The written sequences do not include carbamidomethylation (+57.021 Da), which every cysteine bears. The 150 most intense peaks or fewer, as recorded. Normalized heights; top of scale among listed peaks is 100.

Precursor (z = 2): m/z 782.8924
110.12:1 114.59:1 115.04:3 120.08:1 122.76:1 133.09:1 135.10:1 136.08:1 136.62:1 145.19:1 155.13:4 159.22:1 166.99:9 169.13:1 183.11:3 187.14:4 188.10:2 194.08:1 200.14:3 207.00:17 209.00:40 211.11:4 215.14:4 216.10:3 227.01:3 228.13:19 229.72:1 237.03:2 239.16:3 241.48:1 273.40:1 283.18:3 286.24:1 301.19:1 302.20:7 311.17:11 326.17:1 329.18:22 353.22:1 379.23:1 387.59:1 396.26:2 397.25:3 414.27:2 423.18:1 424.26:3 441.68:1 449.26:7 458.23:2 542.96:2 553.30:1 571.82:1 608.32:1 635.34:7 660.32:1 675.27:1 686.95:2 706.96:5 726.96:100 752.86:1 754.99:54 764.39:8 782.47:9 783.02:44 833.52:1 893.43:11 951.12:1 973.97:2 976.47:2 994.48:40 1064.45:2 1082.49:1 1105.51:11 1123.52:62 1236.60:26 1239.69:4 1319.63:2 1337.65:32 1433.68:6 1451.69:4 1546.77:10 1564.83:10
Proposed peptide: LNTLETEEWFFK[+8.0142] 99%
Calculated monoisotopic mass: 1563.7701 Da
Explained intensity: 46%
Cleavages seen: 11 of 11
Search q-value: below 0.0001
Organism: Homo sapiens
Measured neutral mass: 1563.770 Da
Order taken from the database: none
Assigned peaks: 120.08 -> imm(F) | 155.13 -> y1 | 187.14 -> int. TL-CO | 188.10 -> int. NT-CO | 200.14 -> a2 | 211.11 -> b2-NH3 | 215.14 -> int. TL | 216.10 -> int. NT | 228.13 -> b2 | 301.19 -> a3 | 302.20 -> y2 | 311.17 -> b3-H2O | 329.18 -> b3 | 424.26 -> b4-H2O | 449.26 -> y3 | 458.23 -> int. NTLE | 553.30 -> b5-H2O | 635.34 -> y4 | 660.32 -> y10-H2O++ | 764.39 -> y5 | 893.43 -> y6 | 976.47 -> y7-H2O | 994.48 -> y7 | 1105.51 -> y8-H2O | 1123.52 -> y8 | 1236.60 -> y9 | 1319.63 -> y10-H2O | 1337.65 -> y10 | 1433.68 -> y11-H2O | 1451.69 -> y11

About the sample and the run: Sample from Homo sapiens. The study identifies proteins that interact with PD-1 in Jurkat T cells expressing Twin-Strep-tagged PD-1 after contact with SILAC heavy-labelled Raji B cells, expressing or lacking PD-L1, that present the superantigen SEE. Cells were analysed before stimulation and after 2 min of stimulation, in three independent replicates. Sample conditions: strain: Jurkat T cells with heavy-labelled Raji B cells; material: PD-1-OST affinity-purified complexes from cell lysate; extract: Strep-Tactin affinity purification. Digested with trypsin. Instrument for these spectra: Orbitrap Fusion Lumos. Fragment peaks have been charge-reduced to 1+ wherever their charge could be determined.